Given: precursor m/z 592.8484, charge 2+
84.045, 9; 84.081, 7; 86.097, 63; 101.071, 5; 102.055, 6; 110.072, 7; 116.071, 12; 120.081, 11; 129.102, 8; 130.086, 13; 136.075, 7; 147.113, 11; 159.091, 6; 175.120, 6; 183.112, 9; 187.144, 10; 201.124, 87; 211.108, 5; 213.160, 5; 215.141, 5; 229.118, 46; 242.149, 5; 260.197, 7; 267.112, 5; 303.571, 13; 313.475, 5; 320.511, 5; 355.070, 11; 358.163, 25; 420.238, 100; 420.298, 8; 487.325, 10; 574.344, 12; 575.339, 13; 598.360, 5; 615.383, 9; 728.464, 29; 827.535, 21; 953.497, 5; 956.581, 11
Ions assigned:
147.113  y1 +K
260.197  y2 +L
487.325  y4 +NL
615.383  y5 +Q
728.464  y6 +L
827.535  y7 +V
956.581  y8 +E
229.118  b2 +DL
358.163  b3 +E
129.102  y1-H2O
130.086  y1-NH3
598.360  y5-NH3
211.108  b2-H2O
201.124  a2
213.160  internal VL
242.149  internal LQ
84.045  Imm-E-H2O
84.081  Imm-K-NH3
86.097  Imm-L/I
101.071  Imm-Q
102.055  Imm-E
Possible peptides:
1. DLEVLQNLLK 0.99
Modified residues: none; Share of listed intensity explained: 61%; Backbone bonds with an ion: 7 of 9; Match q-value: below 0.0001; Protein match: Dystonin (DST, A0AAA9SCC2)

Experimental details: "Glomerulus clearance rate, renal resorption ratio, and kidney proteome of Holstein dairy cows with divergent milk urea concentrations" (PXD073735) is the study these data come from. Origin (species): Bos taurus. Sample details: strain: German Holstein; material: kidney cortex and medulla; medium: total mixed ration, 15% crude protein. Digestion: trypsin. Spectra were acquired on Q Exactive HF.